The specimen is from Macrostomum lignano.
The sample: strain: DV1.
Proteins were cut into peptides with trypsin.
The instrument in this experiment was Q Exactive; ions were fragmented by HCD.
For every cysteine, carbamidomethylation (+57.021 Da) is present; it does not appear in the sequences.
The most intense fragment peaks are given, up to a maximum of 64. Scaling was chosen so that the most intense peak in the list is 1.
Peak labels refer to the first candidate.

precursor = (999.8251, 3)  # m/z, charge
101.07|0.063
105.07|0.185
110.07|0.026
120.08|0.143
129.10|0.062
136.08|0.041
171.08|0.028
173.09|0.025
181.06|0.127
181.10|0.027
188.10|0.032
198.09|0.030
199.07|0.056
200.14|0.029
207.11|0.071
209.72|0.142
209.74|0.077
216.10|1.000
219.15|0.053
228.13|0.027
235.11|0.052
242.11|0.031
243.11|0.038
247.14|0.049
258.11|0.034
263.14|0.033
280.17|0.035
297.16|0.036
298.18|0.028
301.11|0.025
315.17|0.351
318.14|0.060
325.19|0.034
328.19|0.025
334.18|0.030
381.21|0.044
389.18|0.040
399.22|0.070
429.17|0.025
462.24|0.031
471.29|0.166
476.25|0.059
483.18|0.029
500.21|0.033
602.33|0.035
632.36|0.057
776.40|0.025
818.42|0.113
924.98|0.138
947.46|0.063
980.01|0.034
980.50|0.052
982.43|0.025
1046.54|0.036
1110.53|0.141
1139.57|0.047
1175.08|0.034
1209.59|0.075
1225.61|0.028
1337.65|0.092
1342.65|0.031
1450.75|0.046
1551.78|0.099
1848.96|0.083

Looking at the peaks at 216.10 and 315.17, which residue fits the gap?
The residue mass of valine (V) is 99.07, which matches the gap of 99.07.

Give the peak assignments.
y4 at 476.25, y5 +R at 632.36, y7 +GE at 818.42, y8 +E at 947.46, y9 +Y at 1110.53, y10 +V at 1209.59, y11 +Q at 1337.65, y12 +I at 1450.75, y13 +T at 1551.78, y13(2+) at 776.40, y16 +PTV at 1848.96, y16(2+) at 924.98, b2 +SQ at 216.10, b3 +V at 315.17, b4 +F at 462.24, y1-18 at 129.10, y3-18(2+) at 181.10, y17-18(2+) at 980.01, y17-17(2+) at 980.50, b2-18 at 198.09, b2-17 at 199.07, b3-18 at 297.16, a2 at 188.10, int. TA at 173.09, int. QV-28 at 200.14, int. FS-28 at 207.11, int. VF-28 at 219.15, int. QV at 228.13, int. FS at 235.11, int. NQ at 243.11, int. VF at 247.14, int. AAD at 258.11, int. VY at 263.14, int. PTV-18 at 280.17, int. PTV at 298.18, int. ADN at 301.11, int. VFS at 334.18, int. PTVT at 399.22, int. ADNQ at 429.17, Imm-Q at 101.07, Imm-F at 120.08, Imm-Y at 136.08

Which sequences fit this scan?
SQVFSTAADNQPTVTIQVYEGERPMTK
Match confidence: near certain

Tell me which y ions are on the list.
y4, y5, y7, y8, y9, y10, y11, y12, y13 and y16.